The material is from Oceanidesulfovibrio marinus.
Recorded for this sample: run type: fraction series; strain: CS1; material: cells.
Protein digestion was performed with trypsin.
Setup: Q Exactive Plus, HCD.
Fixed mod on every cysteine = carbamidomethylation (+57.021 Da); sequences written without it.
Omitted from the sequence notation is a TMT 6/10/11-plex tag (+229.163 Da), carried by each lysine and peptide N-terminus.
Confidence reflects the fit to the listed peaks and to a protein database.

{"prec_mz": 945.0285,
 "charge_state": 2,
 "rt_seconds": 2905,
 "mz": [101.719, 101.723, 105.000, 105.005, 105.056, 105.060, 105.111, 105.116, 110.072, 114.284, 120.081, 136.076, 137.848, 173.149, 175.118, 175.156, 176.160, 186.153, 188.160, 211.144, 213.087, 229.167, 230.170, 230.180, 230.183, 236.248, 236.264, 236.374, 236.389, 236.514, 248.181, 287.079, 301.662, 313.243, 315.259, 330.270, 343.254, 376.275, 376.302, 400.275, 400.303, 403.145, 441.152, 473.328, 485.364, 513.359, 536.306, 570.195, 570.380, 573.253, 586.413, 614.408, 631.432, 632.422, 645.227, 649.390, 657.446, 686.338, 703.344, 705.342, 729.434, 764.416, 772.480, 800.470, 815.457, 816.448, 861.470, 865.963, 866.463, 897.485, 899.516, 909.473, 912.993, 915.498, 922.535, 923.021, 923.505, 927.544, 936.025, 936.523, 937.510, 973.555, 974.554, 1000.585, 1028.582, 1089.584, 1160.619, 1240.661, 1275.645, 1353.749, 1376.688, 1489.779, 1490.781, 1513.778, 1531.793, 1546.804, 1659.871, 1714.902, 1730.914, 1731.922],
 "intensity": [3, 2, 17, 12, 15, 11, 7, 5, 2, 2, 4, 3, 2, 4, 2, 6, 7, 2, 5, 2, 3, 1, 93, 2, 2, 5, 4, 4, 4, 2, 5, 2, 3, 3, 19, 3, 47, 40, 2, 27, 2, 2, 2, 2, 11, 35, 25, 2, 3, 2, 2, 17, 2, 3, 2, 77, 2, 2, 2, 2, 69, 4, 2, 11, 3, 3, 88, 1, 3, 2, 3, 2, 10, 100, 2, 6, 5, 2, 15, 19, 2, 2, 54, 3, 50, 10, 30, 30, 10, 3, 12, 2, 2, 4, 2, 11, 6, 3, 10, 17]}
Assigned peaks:
211.144,IP internal
213.087,PD internal
230.170,cleaved tag
315.259,a1
343.254,b1
376.275,y1
400.275,b2
403.145,TDAD internal
485.364,a3
513.359,b3
536.306,y2
586.413,a4
614.408,b4
649.390,y3
729.434,b5
764.416,y4
772.480,a6
800.470,b6
861.470,y5
897.485,b7-H2O
915.498,b7
936.025,precursor-H2O^2+
936.523,precursor-H2O^2+ M+1
974.554,y6
1000.585,a8
1028.582,b8
1089.584,y7
1160.619,y8
1240.661,b10
1275.645,y9
1353.749,b11
1376.688,y10
1489.779,y11
1490.781,y11 M+1
1513.778,b12
1546.804,y12
First choice: LGLTDADIPDLCK (99%)
Modified residues: only the fixed ones; Mass error: +2.3 ppm; Matched intensity: 78%; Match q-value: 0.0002; Protein match: Alanine racemase (alr, A0ABX6NIQ9); Location: 145-157; Organism: Oceanidesulfovibrio marinus; Residues whose order the peaks leave open: none